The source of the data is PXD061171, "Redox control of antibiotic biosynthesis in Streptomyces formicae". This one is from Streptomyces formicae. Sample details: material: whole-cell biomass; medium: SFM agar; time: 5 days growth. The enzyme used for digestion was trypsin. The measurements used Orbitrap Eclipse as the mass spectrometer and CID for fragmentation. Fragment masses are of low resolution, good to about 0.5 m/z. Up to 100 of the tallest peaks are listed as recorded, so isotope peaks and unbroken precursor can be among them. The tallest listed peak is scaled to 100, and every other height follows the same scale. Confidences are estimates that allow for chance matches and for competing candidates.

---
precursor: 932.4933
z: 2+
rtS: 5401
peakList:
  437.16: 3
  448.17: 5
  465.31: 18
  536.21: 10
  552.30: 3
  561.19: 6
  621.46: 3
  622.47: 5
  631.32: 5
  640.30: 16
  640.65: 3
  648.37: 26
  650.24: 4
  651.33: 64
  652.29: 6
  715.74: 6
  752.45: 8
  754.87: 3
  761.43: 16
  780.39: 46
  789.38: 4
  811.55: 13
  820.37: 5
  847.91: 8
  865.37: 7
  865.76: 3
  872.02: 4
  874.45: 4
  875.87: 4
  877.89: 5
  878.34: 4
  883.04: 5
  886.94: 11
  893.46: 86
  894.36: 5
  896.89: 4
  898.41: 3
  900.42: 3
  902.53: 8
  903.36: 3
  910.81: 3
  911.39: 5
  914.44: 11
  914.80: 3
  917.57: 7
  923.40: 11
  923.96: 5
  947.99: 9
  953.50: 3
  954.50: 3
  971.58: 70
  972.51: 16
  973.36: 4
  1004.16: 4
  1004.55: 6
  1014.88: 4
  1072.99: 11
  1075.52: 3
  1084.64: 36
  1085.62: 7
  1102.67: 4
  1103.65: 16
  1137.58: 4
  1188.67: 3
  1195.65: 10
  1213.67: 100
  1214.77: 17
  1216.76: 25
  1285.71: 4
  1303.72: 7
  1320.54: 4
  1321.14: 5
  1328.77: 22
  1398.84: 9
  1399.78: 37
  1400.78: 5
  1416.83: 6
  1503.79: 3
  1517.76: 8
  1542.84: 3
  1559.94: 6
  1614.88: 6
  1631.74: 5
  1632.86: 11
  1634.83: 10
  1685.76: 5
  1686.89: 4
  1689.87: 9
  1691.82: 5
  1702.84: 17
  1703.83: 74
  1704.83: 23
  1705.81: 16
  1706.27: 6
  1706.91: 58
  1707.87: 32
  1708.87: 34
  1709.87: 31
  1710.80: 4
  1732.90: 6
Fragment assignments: y_4 448.17; y_5 561.19; y_6 648.37; y_7 761.43; y_8 874.45; y_9 971.58; y_10 1084.64; y_11 1213.67; y_12 1328.77; y_13 1399.78; b_1 465.31; b_2 536.21; b_3 651.33; b_4 780.39; b_5 893.46; b_7 1103.65; b_8 1216.76; b_9 1303.72; b_10 1416.83; b_11 1503.79; b_12 1632.86; b_13 1689.87; y_6-NH3 631.32; y_9-H2O 953.50; y_11-H2O 1195.65; b_9-H2O 1285.71; b_10-H2O 1398.84; b_12-H2O 1614.88; a_4 752.45; a_8 1188.67; precursor-H2O++ 923.40; b_3 iso1 652.29; b_5 iso1 894.36; y_11 iso1 1214.77; y_13 iso1 1400.78
Putative IDs:
1. (tmtpro)-C(cam)ADELPLLSLSEGR - near certain
Chemical formula: C73[13C]7H135N19[15N]2O27S
Error: -0.6 ppm
Backbone bonds with an ion: 13 of 13
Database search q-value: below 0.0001
Taxon: Streptomyces formicae
Residues the ladder does not order: none